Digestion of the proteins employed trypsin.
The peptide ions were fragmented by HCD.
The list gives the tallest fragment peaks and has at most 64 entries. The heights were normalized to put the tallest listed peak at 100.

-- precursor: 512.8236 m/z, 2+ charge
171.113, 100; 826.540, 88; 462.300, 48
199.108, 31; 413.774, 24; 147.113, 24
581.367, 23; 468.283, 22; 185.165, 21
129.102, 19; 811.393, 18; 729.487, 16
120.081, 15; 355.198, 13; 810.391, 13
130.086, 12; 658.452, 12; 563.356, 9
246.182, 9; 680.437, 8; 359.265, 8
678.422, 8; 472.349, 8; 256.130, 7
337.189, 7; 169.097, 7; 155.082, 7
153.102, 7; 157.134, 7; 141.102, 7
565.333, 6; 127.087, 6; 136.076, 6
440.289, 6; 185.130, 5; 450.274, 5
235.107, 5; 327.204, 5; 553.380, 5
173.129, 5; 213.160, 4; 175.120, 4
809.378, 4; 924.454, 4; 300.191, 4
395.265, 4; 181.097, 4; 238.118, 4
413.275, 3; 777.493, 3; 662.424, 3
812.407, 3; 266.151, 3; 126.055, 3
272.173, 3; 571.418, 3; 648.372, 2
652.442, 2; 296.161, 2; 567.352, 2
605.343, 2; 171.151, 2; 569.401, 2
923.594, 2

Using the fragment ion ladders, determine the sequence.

The precursor has m/z 512.8236 and charge 2+, which gives a neutral mass of 1023.633 Da.

In the y series, reading runs from the C-terminus and begins at water plus a proton (19.018):
y1 147.113: +128.095 = K
y2 246.182: +99.069 = V
y3 359.265: +113.083 = L/I
y4 472.349: +113.084 = L/I
y5 571.418: +99.069 = V
y6 658.452: +87.034 = S
y7 729.487: +71.035 = A
y8 826.540: +97.053 = P
y9 923.594: +97.054 = P
Step from the final y ion to the whole peptide (MH+): 101.05 = T

b ladder, read from the N-terminal end, beginning with a proton (1.007):
b2 199.108: +198.101 = possibly P + T (order not shown)
b3 296.161: +97.053 = P

We match the spectrum to TPPASVLLVK, calculated mass 1023.633 Da. These steps cannot tell L from I.

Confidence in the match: 0.99
Peak annotations: {"171.113": "a_2", "826.540": "y_8", "462.300": "y_9^2", "199.108": "b_2", "413.774": "y_8^2", "147.113": "y_1", "581.367": "PASVLL internal", "468.283": "PASVL internal", "185.165": "VL-28 internal", "129.102": "y_1-18", "729.487": "y_7", "355.198": "PASV internal", "130.086": "y_1-17", "658.452": "y_6", "246.182": "y_2", "359.265": "y_3", "472.349": "y_4", "256.130": "PAS internal", "169.097": "PA internal", "141.102": "PA-28 internal", "565.333": "PPASVL internal", "213.160": "VL internal", "300.191": "SVL internal", "181.097": "b_2-18", "238.118": "PAS-18 internal", "413.275": "SVLL internal", "266.151": "PPA internal", "571.418": "y_5", "648.372": "b_7-18", "296.161": "b_3", "923.594": "y_9"}